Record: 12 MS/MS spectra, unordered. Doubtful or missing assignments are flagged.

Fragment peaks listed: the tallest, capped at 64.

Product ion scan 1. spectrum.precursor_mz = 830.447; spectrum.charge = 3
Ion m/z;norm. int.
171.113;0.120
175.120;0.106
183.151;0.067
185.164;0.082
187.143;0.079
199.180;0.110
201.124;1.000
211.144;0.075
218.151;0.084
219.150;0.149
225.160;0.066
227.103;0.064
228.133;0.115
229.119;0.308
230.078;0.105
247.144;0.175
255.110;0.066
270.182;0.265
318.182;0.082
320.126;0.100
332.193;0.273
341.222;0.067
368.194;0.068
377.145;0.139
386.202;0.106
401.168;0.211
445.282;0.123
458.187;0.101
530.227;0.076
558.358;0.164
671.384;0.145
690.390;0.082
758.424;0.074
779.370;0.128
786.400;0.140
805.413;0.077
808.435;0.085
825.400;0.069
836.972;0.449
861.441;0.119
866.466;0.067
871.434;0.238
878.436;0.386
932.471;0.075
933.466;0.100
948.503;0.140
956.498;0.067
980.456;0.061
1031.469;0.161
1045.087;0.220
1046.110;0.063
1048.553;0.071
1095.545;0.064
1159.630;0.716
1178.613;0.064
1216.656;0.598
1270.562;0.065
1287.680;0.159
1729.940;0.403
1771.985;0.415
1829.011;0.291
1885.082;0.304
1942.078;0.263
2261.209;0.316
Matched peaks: {"a2": 201.12, "y2": 218.15, "int. PE": 227.10, "int. IN": 228.13, "b2": 229.12, "int. LVG": 270.18, "int. GFL": 318.18, "int. DGF": 320.13, "y3": 332.19, "b4": 401.17, "y4": 445.28, "b5-H2O": 530.23, "y5": 558.36, "y15^2": 836.97, "y19^2": 1045.09, "y10": 1159.63, "y16": 1729.94, "y17": 1829.01, "y18": 1942.08, "y21": 2261.21}
Best candidate: DLDGFLVGGASLK[Carbamidomethyl]PEFIDIINAK
Certainty: tentative, 40%
Could also be: DLDGFLVGGASLKPE[Carbamidomethyl]FIDIINAK (doubtful, 10%); DLDGFLVGGASLKPEFID[Carbamidomethyl]IINAK (doubtful, 10%); DLD[Carbamidomethyl]GFLVGGASLKPEFIDIINAK (doubtful, 5%)
Same sequence; the site is what is uncertain.

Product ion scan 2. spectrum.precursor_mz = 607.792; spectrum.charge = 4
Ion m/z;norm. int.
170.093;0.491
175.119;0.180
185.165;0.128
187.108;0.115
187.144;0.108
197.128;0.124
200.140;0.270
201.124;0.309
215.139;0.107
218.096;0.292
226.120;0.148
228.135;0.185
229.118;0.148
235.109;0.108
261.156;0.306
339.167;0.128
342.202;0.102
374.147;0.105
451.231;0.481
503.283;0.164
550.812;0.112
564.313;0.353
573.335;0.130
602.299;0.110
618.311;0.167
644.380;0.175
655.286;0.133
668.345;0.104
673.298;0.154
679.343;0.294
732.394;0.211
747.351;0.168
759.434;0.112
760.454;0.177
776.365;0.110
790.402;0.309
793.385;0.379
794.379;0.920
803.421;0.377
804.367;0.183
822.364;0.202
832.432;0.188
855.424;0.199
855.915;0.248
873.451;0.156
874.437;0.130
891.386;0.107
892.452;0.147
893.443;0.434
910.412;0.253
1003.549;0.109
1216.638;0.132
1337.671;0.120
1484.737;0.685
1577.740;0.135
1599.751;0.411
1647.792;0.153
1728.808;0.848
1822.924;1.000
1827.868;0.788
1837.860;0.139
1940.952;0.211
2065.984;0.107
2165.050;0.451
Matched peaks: {"a2": 218.10, "y2": 261.16, "int. LVE": 342.20, "b3": 374.15, "y4": 503.28, "y5": 618.31, "y6": 747.35, "y13-H2O^2": 855.92, "y7": 910.41, "y10": 1337.67, "y11": 1484.74, "y12": 1599.75, "y13": 1728.81, "y14": 1827.87, "y15": 1940.95, "y17-H2O": 2165.05}
Best candidate: NMQNLVEDFKNK[Carbamidomethyl]YEDEINK
Certainty: doubtful, 35%
Could also be: NMQNLVEDFK[Carbamidomethyl]NKYEDEINK (doubtful, 35%)
Same sequence; the site is what is uncertain.

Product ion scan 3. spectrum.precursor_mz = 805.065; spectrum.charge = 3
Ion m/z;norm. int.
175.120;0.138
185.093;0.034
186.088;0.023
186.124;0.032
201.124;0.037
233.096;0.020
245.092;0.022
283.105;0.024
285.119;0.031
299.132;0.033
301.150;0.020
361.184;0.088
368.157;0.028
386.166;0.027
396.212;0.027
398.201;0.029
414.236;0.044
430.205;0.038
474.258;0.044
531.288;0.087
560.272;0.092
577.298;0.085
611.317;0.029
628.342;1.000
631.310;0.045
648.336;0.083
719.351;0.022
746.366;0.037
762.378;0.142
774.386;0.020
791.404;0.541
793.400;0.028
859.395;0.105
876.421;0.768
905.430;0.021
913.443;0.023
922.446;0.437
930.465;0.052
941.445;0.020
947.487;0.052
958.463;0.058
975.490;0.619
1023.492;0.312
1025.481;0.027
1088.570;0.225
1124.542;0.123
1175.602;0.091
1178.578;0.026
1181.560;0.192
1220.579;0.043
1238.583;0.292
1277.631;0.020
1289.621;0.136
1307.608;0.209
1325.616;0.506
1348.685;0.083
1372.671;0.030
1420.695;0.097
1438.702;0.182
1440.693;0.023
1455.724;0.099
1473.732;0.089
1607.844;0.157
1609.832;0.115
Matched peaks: {"y1": 175.12, "int. AN": 186.09, "b1": 186.12, "int. LS": 201.12, "int. TM": 233.10, "b2": 301.15, "y3": 361.18, "b3": 414.24, "b7-NH3^2": 430.21, "y5": 531.29, "b4-NH3": 560.27, "b4": 577.30, "y6-NH3": 611.32, "y6": 628.34, "b5-NH3": 631.31, "b5": 648.34, "b6": 762.38, "y7": 791.40, "b7-NH3": 859.40, "b7": 876.42, "y8": 922.45, "b8-NH3": 958.46, "b8": 975.49, "y9": 1023.49, "b9": 1088.57, "y10": 1124.54, "b10": 1175.60, "y11": 1181.56, "y12-H2O": 1220.58, "y12": 1238.58, "y13-H2O": 1307.61, "y13": 1325.62, "y14-H2O": 1420.70, "y14": 1438.70, "b14-H2O": 1473.73}
Best candidate: [Carbamidomethyl]-KDLYANNVLSGGTTMYPGIADR
Certainty: tentative, 50%
Could also be: K[Carbamidomethyl]DLYANNVLSGGTTMYPGIADR (doubtful, 20%)
Same sequence; the site is what is uncertain.

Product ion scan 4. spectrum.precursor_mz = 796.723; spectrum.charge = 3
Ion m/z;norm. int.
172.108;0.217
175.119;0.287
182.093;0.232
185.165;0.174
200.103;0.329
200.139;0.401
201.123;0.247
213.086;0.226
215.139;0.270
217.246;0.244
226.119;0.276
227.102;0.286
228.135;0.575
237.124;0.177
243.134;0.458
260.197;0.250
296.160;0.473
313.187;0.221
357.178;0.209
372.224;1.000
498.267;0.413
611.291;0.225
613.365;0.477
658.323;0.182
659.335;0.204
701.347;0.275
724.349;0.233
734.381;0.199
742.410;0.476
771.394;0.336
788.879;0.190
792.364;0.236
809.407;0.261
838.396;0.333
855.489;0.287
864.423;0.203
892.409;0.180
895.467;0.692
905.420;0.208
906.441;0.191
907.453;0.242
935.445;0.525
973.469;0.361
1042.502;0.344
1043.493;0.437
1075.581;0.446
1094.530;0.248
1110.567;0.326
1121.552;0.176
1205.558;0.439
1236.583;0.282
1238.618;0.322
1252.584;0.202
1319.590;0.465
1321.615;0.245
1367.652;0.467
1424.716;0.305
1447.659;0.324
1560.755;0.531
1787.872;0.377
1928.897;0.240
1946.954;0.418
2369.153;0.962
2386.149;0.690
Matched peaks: {"a2": 172.11, "b2-H2O": 182.09, "b2": 200.10, "y2": 260.20, "b3-NH3": 296.16, "b3": 313.19, "int. NEI": 357.18, "y11^2": 724.35, "y6": 792.36, "b8-H2O": 809.41, "y16^2": 973.47, "y8": 1042.50, "y18^2": 1094.53, "y19-NH3^2": 1121.55, "y9": 1205.56, "y10": 1319.59, "y11": 1447.66, "y12": 1560.76, "y14": 1787.87, "y16-NH3": 1928.90}
Best candidate: QALESALNIQNYHLEC[Carbamidomethyl]NEIK isolated at M+1
Certainty: leaning, 65%
Could also be: QALESALN[Deamidated]IQNYHLEC[Carbamidomethyl]NEIK (doubtful, 20%)
The extra dalton could be deamidation or an isotope peak.

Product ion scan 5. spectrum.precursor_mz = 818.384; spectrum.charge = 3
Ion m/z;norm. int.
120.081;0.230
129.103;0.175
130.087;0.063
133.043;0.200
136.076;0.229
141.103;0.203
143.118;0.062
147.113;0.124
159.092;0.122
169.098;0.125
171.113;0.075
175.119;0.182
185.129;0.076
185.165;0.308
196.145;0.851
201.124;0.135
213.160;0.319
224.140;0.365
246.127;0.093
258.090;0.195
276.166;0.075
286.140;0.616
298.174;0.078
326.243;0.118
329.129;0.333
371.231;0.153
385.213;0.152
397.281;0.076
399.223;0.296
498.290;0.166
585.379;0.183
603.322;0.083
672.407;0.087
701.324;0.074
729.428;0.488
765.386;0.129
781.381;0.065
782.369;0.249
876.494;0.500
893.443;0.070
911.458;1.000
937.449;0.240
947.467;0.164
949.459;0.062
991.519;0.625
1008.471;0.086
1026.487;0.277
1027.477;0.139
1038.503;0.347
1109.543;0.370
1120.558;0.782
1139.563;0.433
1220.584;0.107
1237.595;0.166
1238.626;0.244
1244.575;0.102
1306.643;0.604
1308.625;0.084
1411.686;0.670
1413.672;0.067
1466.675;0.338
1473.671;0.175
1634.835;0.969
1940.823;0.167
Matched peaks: {"imm(C(cam))": 133.04, "imm(Y)": 136.08, "y1": 175.12, "a2": 185.17, "b2": 213.16, "b3": 326.24, "b4": 397.28, "y6": 603.32, "y9": 947.47}
Best candidate: VILALGDYM[Oxidation]GASC[Carbamidomethyl]HAC[Carbamidomethyl]IGGTNVR isolated at M+2
Certainty: leaning, 80%

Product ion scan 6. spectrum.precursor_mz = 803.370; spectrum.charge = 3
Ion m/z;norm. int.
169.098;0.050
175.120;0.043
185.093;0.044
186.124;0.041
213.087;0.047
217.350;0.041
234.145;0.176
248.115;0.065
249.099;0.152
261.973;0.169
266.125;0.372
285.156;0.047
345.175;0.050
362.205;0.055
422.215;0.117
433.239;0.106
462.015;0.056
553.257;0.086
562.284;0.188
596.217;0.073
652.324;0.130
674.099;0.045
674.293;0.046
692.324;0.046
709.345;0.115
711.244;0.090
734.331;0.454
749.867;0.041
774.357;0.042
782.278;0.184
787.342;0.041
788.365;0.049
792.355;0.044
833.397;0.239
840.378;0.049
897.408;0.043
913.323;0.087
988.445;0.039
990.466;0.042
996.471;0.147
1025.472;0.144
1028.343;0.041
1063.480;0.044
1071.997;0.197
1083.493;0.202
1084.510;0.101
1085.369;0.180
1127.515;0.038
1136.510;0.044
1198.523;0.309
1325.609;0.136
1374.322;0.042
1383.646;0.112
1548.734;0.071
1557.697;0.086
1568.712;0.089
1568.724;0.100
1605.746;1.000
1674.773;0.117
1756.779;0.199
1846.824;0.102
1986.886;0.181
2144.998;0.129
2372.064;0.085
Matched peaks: {"y2": 234.15, "b2-H2O": 248.12, "b2-NH3": 249.10, "b2": 266.13, "int. QGV": 285.16, "y3-NH3": 345.18, "y3": 362.21, "b4": 422.22, "y4": 433.24, "b5": 553.26, "y5": 562.28, "b6": 652.32, "y12^2": 692.32, "b7": 709.35, "y7": 734.33, "b14^2": 788.37, "y8": 833.40, "b8": 840.38, "b9": 897.41, "b18^2": 988.45, "y9": 996.47, "b10": 1025.47, "y20-NH3^2": 1063.48, "y20^2": 1072.00, "y10": 1083.49, "y21-NH3^2": 1127.52, "y11": 1198.52, "b12": 1325.61, "y12": 1383.65, "b14-H2O": 1557.70, "y14": 1568.72, "b15": 1674.77, "y16": 1756.78, "b17": 1846.82, "y18": 1986.89}
Best candidate: HQGVMVGMGQK[Carbamidomethyl]DSYVGDEAQSK
Certainty: fairly confident, 90%

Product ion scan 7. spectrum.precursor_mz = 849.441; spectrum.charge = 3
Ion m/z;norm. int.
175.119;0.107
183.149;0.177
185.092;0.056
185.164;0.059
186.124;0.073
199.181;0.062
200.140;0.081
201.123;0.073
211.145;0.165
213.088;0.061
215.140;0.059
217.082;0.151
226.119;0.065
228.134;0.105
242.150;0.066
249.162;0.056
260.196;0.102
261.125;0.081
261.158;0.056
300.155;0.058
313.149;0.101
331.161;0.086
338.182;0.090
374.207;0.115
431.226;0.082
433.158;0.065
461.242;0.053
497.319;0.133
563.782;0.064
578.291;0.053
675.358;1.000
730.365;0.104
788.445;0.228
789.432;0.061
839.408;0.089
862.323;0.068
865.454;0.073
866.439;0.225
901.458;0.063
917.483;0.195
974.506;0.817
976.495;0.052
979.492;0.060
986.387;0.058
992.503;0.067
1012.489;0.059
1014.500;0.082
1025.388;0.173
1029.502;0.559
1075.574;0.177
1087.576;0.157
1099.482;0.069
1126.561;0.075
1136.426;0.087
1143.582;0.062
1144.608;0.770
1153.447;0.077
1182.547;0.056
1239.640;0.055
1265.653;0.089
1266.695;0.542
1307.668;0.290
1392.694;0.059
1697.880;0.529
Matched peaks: {"y1": 175.12, "int. PL-CO": 183.15, "int. SP": 185.09, "int. PL": 211.15, "int. PQ": 226.12, "int. GLG": 228.13, "int. PY": 261.13, "int. LGE": 300.16, "y6^2": 338.18, "int. PYL": 374.21, "int. PLYG": 431.23, "int. SPYL": 461.24, "b9^2": 563.78, "y6": 675.36, "b12^2": 730.37, "y7": 788.45, "b7": 866.44, "y8": 917.48, "y9": 974.51, "b17-NH3^2": 976.50, "b8": 1029.50, "y10": 1087.58, "b9": 1126.56, "y11": 1144.61, "b10": 1239.64, "y12": 1307.67}
Best candidate: YGK[Carbamidomethyl]SPYLYPLYGLGELPQGFAR
Certainty: tentative, 55%
Could also be: [Carbamidomethyl]-YGKSPYLYPLYGLGELPQGFAR (doubtful, 10%)
Same sequence; the site is what is uncertain.

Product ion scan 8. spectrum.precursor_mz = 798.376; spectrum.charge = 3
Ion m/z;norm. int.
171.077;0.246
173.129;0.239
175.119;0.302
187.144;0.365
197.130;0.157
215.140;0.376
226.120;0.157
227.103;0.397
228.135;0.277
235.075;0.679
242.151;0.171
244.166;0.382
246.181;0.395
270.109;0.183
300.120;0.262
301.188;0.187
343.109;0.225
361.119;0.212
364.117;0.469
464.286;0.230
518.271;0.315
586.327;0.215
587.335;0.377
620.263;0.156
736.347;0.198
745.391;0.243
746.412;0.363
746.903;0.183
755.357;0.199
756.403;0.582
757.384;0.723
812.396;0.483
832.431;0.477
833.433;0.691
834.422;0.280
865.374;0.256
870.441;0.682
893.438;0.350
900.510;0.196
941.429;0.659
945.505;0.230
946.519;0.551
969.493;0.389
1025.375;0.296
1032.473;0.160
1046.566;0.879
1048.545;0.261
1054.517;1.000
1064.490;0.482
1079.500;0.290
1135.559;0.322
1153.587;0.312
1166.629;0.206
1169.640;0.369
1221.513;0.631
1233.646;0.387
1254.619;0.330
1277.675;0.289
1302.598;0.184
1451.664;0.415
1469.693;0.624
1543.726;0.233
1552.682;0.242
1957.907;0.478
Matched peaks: {"y2": 246.18, "b10^2": 620.26, "y6": 755.36, "y7": 812.40, "b7": 865.37, "y15-H2O^2": 893.44, "y8": 941.43, "b8": 1025.38, "y9": 1054.52, "y10-H2O": 1135.56, "y10": 1153.59, "b10-H2O": 1221.51, "y11": 1254.62, "b12": 1451.66}
Best candidate: KTDEDFEC[Carbamidomethyl]LTVLEGHENEVK isolated at M+1
Certainty: fairly confident, 90%

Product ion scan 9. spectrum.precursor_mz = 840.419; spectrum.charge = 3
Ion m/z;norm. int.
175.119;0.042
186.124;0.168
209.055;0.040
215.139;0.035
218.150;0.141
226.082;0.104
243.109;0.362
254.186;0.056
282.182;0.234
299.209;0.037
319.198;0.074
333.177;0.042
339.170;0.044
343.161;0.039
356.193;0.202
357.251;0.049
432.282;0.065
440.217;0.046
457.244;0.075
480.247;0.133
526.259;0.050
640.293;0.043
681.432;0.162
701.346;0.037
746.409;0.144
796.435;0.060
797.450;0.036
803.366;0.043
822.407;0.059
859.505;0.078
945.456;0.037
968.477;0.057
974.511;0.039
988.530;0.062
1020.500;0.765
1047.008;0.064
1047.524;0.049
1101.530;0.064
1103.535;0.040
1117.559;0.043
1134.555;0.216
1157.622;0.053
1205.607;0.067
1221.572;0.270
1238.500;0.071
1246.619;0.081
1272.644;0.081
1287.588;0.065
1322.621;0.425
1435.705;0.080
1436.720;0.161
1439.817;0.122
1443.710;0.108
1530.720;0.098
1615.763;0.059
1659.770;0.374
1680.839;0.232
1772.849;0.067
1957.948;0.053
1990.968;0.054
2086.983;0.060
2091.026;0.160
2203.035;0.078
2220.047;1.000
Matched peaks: {"y2": 218.15, "b2-H2O": 282.18, "y3": 319.20, "y4": 432.28, "y7": 746.41, "y9": 988.53, "y19-H2O^2": 1101.53, "y10": 1117.56, "y11": 1246.62, "y18": 2091.03, "y19-NH3": 2203.04, "y19": 2220.05}
Best candidate: LK[Carboxymethyl]ETTERLEDEEEINAELTAK
Certainty: leaning, 65%
Could also be: [Carboxymethyl]-LKETTERLEDEEEINAELTAK (doubtful, 5%)
Same sequence; the site is what is uncertain.

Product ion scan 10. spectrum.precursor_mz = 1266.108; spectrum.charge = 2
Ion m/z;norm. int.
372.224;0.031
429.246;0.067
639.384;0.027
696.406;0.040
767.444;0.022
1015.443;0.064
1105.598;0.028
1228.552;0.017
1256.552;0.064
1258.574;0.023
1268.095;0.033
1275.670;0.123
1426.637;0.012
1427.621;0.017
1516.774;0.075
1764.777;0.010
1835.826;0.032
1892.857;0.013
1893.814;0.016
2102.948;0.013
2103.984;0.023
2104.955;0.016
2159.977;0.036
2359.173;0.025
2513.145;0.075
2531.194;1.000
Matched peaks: {"y4": 372.22, "y5": 429.25, "y7": 639.38, "y8": 696.41, "y9": 767.44, "b11": 1015.44, "y13": 1105.60, "a14": 1228.55, "b14": 1256.55, "y15": 1275.67, "b16": 1426.64, "y18": 1516.77, "b20": 1764.78, "b21": 1835.83, "b22": 1892.86, "b24": 2102.95, "b25": 2159.98, "y27": 2359.17}
Best candidate: GDRGETGPSGTP[Oxidation]GAP[Oxidation]GPP[Oxidation]GAAGPIGPAGK
Certainty: doubtful, 35%

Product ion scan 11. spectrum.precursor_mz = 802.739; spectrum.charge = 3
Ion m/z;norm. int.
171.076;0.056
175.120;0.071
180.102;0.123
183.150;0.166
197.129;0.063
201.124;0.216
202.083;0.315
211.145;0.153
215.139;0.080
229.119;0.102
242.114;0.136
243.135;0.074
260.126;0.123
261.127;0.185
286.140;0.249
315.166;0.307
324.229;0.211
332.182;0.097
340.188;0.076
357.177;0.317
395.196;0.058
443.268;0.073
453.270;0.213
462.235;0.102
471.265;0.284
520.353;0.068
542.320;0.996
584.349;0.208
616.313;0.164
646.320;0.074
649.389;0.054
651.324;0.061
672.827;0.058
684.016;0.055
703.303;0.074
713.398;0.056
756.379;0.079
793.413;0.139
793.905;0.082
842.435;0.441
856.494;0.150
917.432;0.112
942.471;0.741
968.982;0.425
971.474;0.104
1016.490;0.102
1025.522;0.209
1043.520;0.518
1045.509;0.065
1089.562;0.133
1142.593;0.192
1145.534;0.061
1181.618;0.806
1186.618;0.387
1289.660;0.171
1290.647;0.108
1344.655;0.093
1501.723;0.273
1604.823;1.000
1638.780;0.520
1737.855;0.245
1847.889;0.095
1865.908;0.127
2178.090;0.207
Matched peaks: {"y1": 175.12, "a2": 201.12, "b2": 229.12, "b3": 286.14, "b4": 357.18, "y11^2": 651.32, "y17^2": 968.98, "y18^2": 1025.52, "y10": 1186.62, "y13": 1501.72, "y14": 1638.78, "y15": 1737.86, "y16-H2O": 1847.89, "y16": 1865.91, "y20": 2178.09}
Best candidate: DLGAIAQVHAEN[Deamidated]GDIIAEEQRR
Certainty: fairly confident, 90%

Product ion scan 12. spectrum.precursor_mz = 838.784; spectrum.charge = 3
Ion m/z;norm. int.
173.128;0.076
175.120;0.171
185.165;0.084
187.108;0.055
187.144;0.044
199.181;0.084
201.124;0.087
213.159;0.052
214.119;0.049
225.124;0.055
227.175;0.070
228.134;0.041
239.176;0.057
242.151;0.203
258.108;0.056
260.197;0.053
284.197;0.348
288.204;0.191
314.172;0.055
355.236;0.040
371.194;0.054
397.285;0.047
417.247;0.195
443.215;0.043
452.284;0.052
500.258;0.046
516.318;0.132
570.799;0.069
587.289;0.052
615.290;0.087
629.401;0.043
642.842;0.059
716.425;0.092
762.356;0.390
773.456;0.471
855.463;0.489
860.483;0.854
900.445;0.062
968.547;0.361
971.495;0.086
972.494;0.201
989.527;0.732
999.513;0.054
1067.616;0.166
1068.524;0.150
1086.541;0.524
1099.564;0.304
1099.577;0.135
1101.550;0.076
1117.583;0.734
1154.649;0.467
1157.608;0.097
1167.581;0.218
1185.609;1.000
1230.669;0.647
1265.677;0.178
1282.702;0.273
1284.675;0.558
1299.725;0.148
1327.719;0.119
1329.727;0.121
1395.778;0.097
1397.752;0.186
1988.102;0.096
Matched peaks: {"int. SL-CO": 173.13, "y1": 175.12, "int. VI-CO": 185.17, "b2": 187.11, "int. SL": 201.12, "int. VI": 213.16, "int. NV": 214.12, "int. IN": 228.13, "int. IQ": 242.15, "int. QE": 258.11, "y2": 288.20, "int. IQE": 371.19, "y3": 417.25, "y4": 516.32, "b5": 615.29, "y5": 629.40, "b11^2": 642.84, "y6": 716.43, "b6": 762.36, "y7": 773.46, "y8": 860.48, "b8": 972.49, "y9": 989.53, "b9-H2O": 1068.52, "b9": 1086.54, "y10-H2O": 1099.58, "y10": 1117.58, "a10": 1157.61, "b10-H2O": 1167.58, "b10": 1185.61, "y11": 1230.67, "b11": 1284.68, "y12": 1329.73, "b12": 1397.75}
Best candidate: SVYAH[Carbamidomethyl]FPINVVIQESGSLVEIR
Certainty: leaning, 70%

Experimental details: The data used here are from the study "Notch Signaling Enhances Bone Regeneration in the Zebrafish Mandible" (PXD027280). The biological material was derived from Danio rerio. enzyme=trypsin. Data acquired on Q Exactive HF. Fragment m/z values are singly charged equivalents where a charge could be assigned, and as recorded otherwise.